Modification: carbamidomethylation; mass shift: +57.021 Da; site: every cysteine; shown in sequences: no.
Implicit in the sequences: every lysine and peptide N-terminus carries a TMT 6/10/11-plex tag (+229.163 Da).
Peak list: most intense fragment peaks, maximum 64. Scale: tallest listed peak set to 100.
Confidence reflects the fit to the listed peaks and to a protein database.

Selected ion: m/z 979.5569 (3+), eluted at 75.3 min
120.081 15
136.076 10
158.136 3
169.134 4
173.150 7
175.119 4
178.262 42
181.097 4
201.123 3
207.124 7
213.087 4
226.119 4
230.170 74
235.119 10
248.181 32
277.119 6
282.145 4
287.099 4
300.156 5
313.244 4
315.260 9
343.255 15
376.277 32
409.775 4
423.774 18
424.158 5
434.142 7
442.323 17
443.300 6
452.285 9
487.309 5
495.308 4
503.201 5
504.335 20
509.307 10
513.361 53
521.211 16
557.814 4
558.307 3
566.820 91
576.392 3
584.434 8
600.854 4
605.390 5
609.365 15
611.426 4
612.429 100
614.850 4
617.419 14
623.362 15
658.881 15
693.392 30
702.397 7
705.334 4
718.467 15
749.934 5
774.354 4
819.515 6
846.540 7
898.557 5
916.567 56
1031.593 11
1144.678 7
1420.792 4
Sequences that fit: {"LVAVPHGNDIASLFELDPTTLQK": "99%"}
PTMs: only the fixed ones
Chemical formula: C128[13C]8H220N30[15N]2O39
Monoisotopic mass: 2935.6425 Da
Intensity explained: 80%
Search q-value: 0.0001
Neutral mass: 2935.649 Da
Residues whose order the peaks leave open: P5-H6, F14-E15
Matched peaks:
b4	612.429
b9(2+)	566.820
cleaved tag	230.170
y6	916.567
b3	513.361
y1	376.277
b12-H2O(2+)	693.392
y2	504.335
b6(2+)	423.774
b2	442.323
PHGND internal	521.211
b1	343.255
y4	718.467
b11(2+)	658.881
b10(2+)	623.362
immonium F	120.081
y3	617.419
y7	1031.593
b8(2+)	509.307
PH internal	235.119
b7(2+)	452.285
a1	315.260
a4	584.434
b6	846.540
b12(2+)	702.397
y8	1144.678
PH-CO internal	207.124
y5	819.515
FE internal	277.119
b13-H2O(2+)	749.934
y2-NH3	487.309
DIA internal	300.156
y6-H2O	898.557
HGND internal	424.158
y10	1420.792
GND internal	287.099
b9-H2O(2+)	557.814
b10-NH3(2+)	614.850
DP internal	213.087
SL internal	201.123
b9-NH3(2+)	558.307

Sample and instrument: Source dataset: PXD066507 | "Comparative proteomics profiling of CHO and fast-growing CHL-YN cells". The sample was obtained from Cricetulus griseus. Sample details: tmt channels: CHO-K1-IgG cells, CHL-YN-IgG cells, lung tissue (triplicates); fraction: 24. Digestion: trypsin. Mass spectrometer Orbitrap Fusion Lumos, fragmentation HCD.